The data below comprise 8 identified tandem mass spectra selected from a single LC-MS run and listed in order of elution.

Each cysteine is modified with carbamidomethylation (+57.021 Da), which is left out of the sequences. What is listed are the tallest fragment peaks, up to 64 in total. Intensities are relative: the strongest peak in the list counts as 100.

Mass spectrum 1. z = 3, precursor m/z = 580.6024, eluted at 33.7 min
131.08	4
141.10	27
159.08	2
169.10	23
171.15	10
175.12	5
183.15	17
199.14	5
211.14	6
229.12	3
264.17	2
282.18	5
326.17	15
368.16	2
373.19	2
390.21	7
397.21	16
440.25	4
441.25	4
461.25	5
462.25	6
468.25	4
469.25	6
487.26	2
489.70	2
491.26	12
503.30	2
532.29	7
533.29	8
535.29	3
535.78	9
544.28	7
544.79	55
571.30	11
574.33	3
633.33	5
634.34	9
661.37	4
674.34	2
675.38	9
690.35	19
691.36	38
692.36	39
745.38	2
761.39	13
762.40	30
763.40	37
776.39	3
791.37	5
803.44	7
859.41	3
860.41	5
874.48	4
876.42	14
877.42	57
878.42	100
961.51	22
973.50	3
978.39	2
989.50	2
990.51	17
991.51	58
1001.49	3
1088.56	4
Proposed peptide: SAPAAHDENADGITGGTR
Match probability: 90%
Molecular formula: C69H110N24O29; Explained intensity: 5%
Assignments:
131.08	4	a2
141.10	27	none
159.08	2	b2
169.10	23	none
171.15	10	none
175.12	5	y1
183.15	17	none
199.14	5	none
211.14	6	none
229.12	3	none
264.17	2	none
282.18	5	none
326.17	15	none
368.16	2	none
373.19	2	none
390.21	7	y4
397.21	16	none
440.25	4	none
441.25	4	none
461.25	5	none
462.25	6	none
468.25	4	none
469.25	6	none
487.26	2	none
489.70	2	none
491.26	12	y5
503.30	2	none
532.29	7	none
533.29	8	none
535.29	3	none
535.78	9	none
544.28	7	none
544.79	55	none
571.30	11	none
574.33	3	none
633.33	5	none
634.34	9	none
661.37	4	y7
674.34	2	none
675.38	9	none
690.35	19	none
691.36	38	none
692.36	39	none
745.38	2	none
761.39	13	none
762.40	30	none
763.40	37	none
776.39	3	y8
791.37	5	y16²⁺
803.44	7	none
859.41	3	none
860.41	5	none
874.48	4	none
876.42	14	none
877.42	57	none
878.42	100	none
961.51	22	none
973.50	3	none
978.39	2	none
989.50	2	none
990.51	17	none
991.51	58	none
1001.49	3	none
1088.56	4	none
Probable co-eluting peptide: APIDAGTAASQR, 2+, precursor 579.30. Ions: b2 at 169.10, b3 at 282.18, b4 at 397.21, y4 at 461.25, b5 at 468.25, y5 at 532.29, y6 at 633.33, y7 at 690.35, y8 at 761.39, y9 at 876.42, y10 at 989.50

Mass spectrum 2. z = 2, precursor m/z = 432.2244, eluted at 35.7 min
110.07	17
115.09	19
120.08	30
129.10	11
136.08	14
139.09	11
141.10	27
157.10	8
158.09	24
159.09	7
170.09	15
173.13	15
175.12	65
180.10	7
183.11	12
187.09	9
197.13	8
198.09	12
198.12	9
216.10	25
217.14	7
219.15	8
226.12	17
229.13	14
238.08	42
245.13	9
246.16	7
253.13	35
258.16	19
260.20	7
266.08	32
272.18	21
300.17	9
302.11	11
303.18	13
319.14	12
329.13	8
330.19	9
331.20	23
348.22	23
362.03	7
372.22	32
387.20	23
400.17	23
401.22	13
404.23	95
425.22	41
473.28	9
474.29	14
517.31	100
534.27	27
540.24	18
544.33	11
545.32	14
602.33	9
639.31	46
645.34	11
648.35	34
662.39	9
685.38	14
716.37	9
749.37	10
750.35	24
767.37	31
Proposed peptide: GGTMLGTAR
Match probability: 99%
Molecular formula: C34H62N12O12S; Explained intensity: 31%
Assignments:
110.07	17	none
115.09	19	none
120.08	30	none
129.10	11	none
136.08	14	none
139.09	11	none
141.10	27	none
157.10	8	none
158.09	24	y1-NH3
159.09	7	none
170.09	15	none
173.13	15	none
175.12	65	y1
180.10	7	none
183.11	12	none
187.09	9	none
197.13	8	none
198.09	12	b3-H2O
198.12	9	none
216.10	25	b3
217.14	7	none
219.15	8	none
226.12	17	none
229.13	14	y2-NH3
238.08	42	none
245.13	9	none
246.16	7	y2
253.13	35	none
258.16	19	none
260.20	7	none
266.08	32	none
272.18	21	none
300.17	9	none
302.11	11	none
303.18	13	none
319.14	12	none
329.13	8	b4-H2O
330.19	9	none
331.20	23	none
348.22	23	none
362.03	7	none
372.22	32	none
387.20	23	y4-NH3
400.17	23	none
401.22	13	none
404.23	95	y4
425.22	41	none
473.28	9	none
474.29	14	none
517.31	100	y5
534.27	27	none
540.24	18	none
544.33	11	none
545.32	14	none
602.33	9	none
639.31	46	none
645.34	11	none
648.35	34	y6
662.39	9	none
685.38	14	none
716.37	9	none
749.37	10	none
750.35	24	none
767.37	31	none

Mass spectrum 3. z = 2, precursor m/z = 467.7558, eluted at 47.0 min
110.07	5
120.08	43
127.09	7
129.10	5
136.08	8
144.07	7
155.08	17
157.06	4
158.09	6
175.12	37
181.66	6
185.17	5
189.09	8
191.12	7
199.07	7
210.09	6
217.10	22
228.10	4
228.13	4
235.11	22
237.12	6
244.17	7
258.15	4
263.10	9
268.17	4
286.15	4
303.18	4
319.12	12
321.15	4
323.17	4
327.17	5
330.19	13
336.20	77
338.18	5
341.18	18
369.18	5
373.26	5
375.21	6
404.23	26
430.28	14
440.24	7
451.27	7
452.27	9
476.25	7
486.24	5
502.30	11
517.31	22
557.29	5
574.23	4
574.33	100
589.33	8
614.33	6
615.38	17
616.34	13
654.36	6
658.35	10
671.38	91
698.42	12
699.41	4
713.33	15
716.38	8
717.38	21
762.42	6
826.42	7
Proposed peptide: ATM(+15.99)LEVVR
Match probability: 90%
Molecular formula: C39H71N11O13S; Explained intensity: 13%
Assignments:
110.07	5	none
120.08	43	none
127.09	7	none
129.10	5	none
136.08	8	none
144.07	7	none
155.08	17	b2-H2O
157.06	4	none
158.09	6	y1-NH3
175.12	37	y1
181.66	6	none
185.17	5	none
189.09	8	none
191.12	7	none
199.07	7	none
210.09	6	none
217.10	22	none
228.10	4	none
228.13	4	none
235.11	22	none
237.12	6	none
244.17	7	none
258.15	4	none
263.10	9	none
268.17	4	none
286.15	4	none
303.18	4	none
319.12	12	none
321.15	4	none
323.17	4	none
327.17	5	none
330.19	13	none
336.20	77	none
338.18	5	none
341.18	18	none
369.18	5	none
373.26	5	y3
375.21	6	none
404.23	26	none
430.28	14	none
440.24	7	none
451.27	7	none
452.27	9	none
476.25	7	none
486.24	5	none
502.30	11	y4
517.31	22	none
557.29	5	none
574.23	4	none
574.33	100	none
589.33	8	none
614.33	6	none
615.38	17	y5
616.34	13	none
654.36	6	none
658.35	10	none
671.38	91	none
698.42	12	y6-CH4SO
699.41	4	none
713.33	15	none
716.38	8	none
717.38	21	none
762.42	6	y6
826.42	7	none

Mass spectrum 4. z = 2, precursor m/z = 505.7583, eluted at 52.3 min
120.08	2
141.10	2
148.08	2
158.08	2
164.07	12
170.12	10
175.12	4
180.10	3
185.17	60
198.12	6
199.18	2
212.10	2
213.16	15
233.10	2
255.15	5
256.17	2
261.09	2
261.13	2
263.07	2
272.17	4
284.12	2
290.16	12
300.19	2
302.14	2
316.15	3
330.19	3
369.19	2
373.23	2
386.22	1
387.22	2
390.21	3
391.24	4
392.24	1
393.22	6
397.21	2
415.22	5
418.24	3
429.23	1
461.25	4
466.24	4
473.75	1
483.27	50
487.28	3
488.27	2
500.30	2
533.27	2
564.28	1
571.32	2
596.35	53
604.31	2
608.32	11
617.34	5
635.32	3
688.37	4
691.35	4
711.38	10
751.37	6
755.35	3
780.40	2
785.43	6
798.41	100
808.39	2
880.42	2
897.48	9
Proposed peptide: AALM(+15.99)FAGSAR
Match probability: 90%
Molecular formula: C43H71N13O13S; Explained intensity: 7%
Assignments:
120.08	2	imm F
141.10	2	none
148.08	2	none
158.08	2	none
164.07	12	none
170.12	10	none
175.12	4	y1
180.10	3	none
185.17	60	none
198.12	6	none
199.18	2	none
212.10	2	none
213.16	15	none
233.10	2	none
255.15	5	none
256.17	2	b3
261.09	2	none
261.13	2	none
263.07	2	none
272.17	4	none
284.12	2	none
290.16	12	none
300.19	2	none
302.14	2	none
316.15	3	none
330.19	3	none
369.19	2	none
373.23	2	none
386.22	1	none
387.22	2	none
390.21	3	y4
391.24	4	none
392.24	1	none
393.22	6	none
397.21	2	none
415.22	5	none
418.24	3	none
429.23	1	none
461.25	4	y5
466.24	4	none
473.75	1	none
483.27	50	none
487.28	3	none
488.27	2	none
500.30	2	none
533.27	2	none
564.28	1	none
571.32	2	none
596.35	53	none
604.31	2	none
608.32	11	y6
617.34	5	none
635.32	3	none
688.37	4	none
691.35	4	y7-CH4SO
711.38	10	none
751.37	6	none
755.35	3	y7
780.40	2	none
785.43	6	none
798.41	100	none
808.39	2	none
880.42	2	none
897.48	9	none
Probable co-eluting peptide: LVSDIPNPR, 2+, precursor 505.79. Ions: b2 at 213.16, y2 at 272.17, b3 at 300.19, y3 at 386.22, b4 at 415.22, y4 at 483.27, y5 at 596.35, y6 at 711.38, y7 at 798.41, y8 at 897.48

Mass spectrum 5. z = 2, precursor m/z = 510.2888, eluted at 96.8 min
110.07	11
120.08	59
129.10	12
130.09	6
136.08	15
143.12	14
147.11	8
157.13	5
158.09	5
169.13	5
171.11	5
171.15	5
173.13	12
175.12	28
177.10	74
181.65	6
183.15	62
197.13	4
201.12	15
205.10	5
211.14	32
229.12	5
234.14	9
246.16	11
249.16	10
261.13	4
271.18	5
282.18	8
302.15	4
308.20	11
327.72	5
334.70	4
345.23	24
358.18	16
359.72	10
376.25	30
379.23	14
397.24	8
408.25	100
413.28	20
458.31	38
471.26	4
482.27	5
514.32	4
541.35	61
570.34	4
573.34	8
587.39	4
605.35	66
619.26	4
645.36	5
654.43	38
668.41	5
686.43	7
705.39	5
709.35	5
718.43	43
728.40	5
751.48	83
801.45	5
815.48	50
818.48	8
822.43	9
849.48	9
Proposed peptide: GFPLM(+15.99)LVAR
Match probability: 99%
Molecular formula: C47H78N12O11S; Explained intensity: 75%
Assignments:
110.07	11	none
120.08	59	imm F
129.10	12	none
130.09	6	none
136.08	15	none
143.12	14	int. VA-CO
147.11	8	none
157.13	5	none
158.09	5	y1-NH3
169.13	5	none
171.11	5	int. VA
171.15	5	none
173.13	12	none
175.12	28	y1
177.10	74	a2
181.65	6	none
183.15	62	int. PL-CO
197.13	4	none
201.12	15	none
205.10	5	b2
211.14	32	int. PL
229.12	5	none
234.14	9	none
246.16	11	y2
249.16	10	none
261.13	4	int. LM(+15.99)
271.18	5	none
282.18	8	none
302.15	4	b3
308.20	11	none
327.72	5	y6-CH4SO²⁺
334.70	4	none
345.23	24	y3
358.18	16	int. PLM(+15.99)
359.72	10	y6²⁺
376.25	30	y7-CH4SO²⁺
379.23	14	none
397.24	8	none
408.25	100	y7²⁺
413.28	20	none
458.31	38	y4
471.26	4	int. PLM(+15.99)L
482.27	5	none
514.32	4	none
541.35	61	y5-CH4SO
570.34	4	int. PLM(+15.99)LV
573.34	8	none
587.39	4	none
605.35	66	y5
619.26	4	none
645.36	5	none
654.43	38	y6-CH4SO
668.41	5	none
686.43	7	none
705.39	5	none
709.35	5	none
718.43	43	y6
728.40	5	none
751.48	83	y7-CH4SO
801.45	5	none
815.48	50	y7
818.48	8	none
822.43	9	none
849.48	9	none

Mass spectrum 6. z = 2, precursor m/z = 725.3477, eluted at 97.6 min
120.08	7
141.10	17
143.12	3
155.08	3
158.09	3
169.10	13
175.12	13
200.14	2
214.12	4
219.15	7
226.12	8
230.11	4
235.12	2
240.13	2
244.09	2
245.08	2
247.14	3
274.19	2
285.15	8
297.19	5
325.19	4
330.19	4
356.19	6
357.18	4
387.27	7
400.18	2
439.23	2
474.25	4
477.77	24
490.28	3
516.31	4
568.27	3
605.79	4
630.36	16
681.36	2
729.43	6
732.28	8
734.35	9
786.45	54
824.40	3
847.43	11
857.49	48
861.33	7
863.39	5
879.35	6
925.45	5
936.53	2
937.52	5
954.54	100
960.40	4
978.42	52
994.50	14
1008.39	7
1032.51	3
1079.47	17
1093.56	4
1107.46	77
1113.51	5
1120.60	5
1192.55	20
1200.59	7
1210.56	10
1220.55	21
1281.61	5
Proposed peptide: APAPGMTMFEEIR
Match probability: 90%
Molecular formula: C63H100N16O19S2; Explained intensity: 15%
Assignments:
120.08	7	imm F
141.10	17	a2
143.12	3	none
155.08	3	none
158.09	3	y1-NH3
169.10	13	b2
175.12	13	y1
200.14	2	none
214.12	4	none
219.15	7	none
226.12	8	none
230.11	4	none
235.12	2	none
240.13	2	b3
244.09	2	none
245.08	2	none
247.14	3	none
274.19	2	none
285.15	8	none
297.19	5	none
325.19	4	none
330.19	4	none
356.19	6	none
357.18	4	none
387.27	7	none
400.18	2	none
439.23	2	none
474.25	4	none
477.77	24	none
490.28	3	none
516.31	4	none
568.27	3	none
605.79	4	y10²⁺
630.36	16	none
681.36	2	none
729.43	6	none
732.28	8	none
734.35	9	none
786.45	54	none
824.40	3	y6
847.43	11	none
857.49	48	none
861.33	7	none
863.39	5	none
879.35	6	none
925.45	5	y7
936.53	2	none
937.52	5	none
954.54	100	none
960.40	4	none
978.42	52	none
994.50	14	none
1008.39	7	none
1032.51	3	none
1079.47	17	none
1093.56	4	none
1107.46	77	none
1113.51	5	y9
1120.60	5	none
1192.55	20	y10-H2O
1200.59	7	none
1210.56	10	y10
1220.55	21	none
1281.61	5	y11
Probable co-eluting peptide: VFSREDEDELPAGVNELVR, 3+, precursor 725.36. Ions: b2 at 247.14, y2 at 274.19, y3 at 387.27, b4 at 490.28, y4 at 516.31, y5 at 630.36, y6 at 729.43, b6 at 734.35, y7 at 786.45, y8 at 857.49, b7 at 863.39, y9 at 954.54, b8 at 978.42, b9 at 1107.46, b10 at 1220.55

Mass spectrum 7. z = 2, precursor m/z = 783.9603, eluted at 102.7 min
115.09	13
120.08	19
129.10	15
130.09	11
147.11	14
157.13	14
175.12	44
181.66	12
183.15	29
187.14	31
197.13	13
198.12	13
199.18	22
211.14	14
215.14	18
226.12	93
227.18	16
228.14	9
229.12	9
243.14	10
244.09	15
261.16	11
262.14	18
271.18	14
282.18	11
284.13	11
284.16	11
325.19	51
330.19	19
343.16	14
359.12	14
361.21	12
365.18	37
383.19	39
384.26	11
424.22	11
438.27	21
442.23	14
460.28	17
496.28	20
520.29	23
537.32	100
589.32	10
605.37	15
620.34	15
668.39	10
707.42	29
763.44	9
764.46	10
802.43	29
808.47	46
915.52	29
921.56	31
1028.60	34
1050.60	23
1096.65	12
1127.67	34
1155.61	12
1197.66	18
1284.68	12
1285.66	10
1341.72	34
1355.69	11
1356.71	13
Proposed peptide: TLPQVLINVEVVDK
Match probability: 99%
Molecular formula: C71H123N17O22; Explained intensity: 21%
Assignments:
115.09	13	none
120.08	19	none
129.10	15	y1-H2O
130.09	11	y1-NH3
147.11	14	y1
157.13	14	none
175.12	44	none
181.66	12	none
183.15	29	none
187.14	31	a2
197.13	13	b2-H2O
198.12	13	none
199.18	22	none
211.14	14	none
215.14	18	b2
226.12	93	none
227.18	16	none
228.14	9	none
229.12	9	none
243.14	10	none
244.09	15	none
261.16	11	none
262.14	18	y2
271.18	14	none
282.18	11	none
284.13	11	none
284.16	11	none
325.19	51	none
330.19	19	none
343.16	14	none
359.12	14	none
361.21	12	y3
365.18	37	none
383.19	39	none
384.26	11	none
424.22	11	none
438.27	21	none
442.23	14	none
460.28	17	y4
496.28	20	none
520.29	23	none
537.32	100	none
589.32	10	y5
605.37	15	none
620.34	15	none
668.39	10	none
707.42	29	none
763.44	9	none
764.46	10	none
802.43	29	y7
808.47	46	none
915.52	29	y8
921.56	31	none
1028.60	34	y9
1050.60	23	none
1096.65	12	none
1127.67	34	y10
1155.61	12	none
1197.66	18	none
1284.68	12	none
1285.66	10	none
1341.72	34	none
1355.69	11	none
1356.71	13	none
Probable co-eluting peptide: LLGSFELTGIPPAPR, 2+, precursor 784.45. Ions: y1 at 175.12, b2 at 227.18, y5 at 537.32, y7 at 707.42, y8 at 808.47, y9 at 921.56, y10 at 1050.60, y11 at 1197.66, y13 at 1341.72

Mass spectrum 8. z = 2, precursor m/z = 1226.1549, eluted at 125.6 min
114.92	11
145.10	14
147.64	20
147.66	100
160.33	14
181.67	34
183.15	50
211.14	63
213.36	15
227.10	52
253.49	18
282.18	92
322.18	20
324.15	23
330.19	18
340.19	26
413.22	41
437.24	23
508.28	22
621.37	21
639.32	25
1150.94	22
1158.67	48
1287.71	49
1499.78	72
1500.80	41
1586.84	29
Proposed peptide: LPEPLAMLSPDEGLLTAGWATLR
Match probability: 90%
Molecular formula: C111H179N27O33S; Explained intensity: 68%
Assignments:
114.92	11	none
145.10	14	none
147.64	20	none
147.66	100	none
160.33	14	none
181.67	34	none
183.15	50	a2
211.14	63	b2
213.36	15	none
227.10	52	int. PE
253.49	18	none
282.18	92	int. PLA
322.18	20	b3-H2O
324.15	23	int. PEP
330.19	18	none
340.19	26	b3
413.22	41	int. PLAM
437.24	23	b4
508.28	22	int. PEPLA
621.37	21	b6
639.32	25	int. PEPLAM
1150.94	22	none
1158.67	48	y11
1287.71	49	y12
1499.78	72	y14
1500.80	41	none
1586.84	29	y15

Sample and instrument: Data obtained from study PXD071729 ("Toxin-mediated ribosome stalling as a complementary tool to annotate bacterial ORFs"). Sample species: Mycobacterium tuberculosis H37Rv. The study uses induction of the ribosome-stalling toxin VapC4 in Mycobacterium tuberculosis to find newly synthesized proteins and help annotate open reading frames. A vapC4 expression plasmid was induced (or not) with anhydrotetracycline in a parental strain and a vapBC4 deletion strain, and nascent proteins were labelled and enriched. The proteins underwent trypsin digestion. Recorded on Orbitrap Eclipse.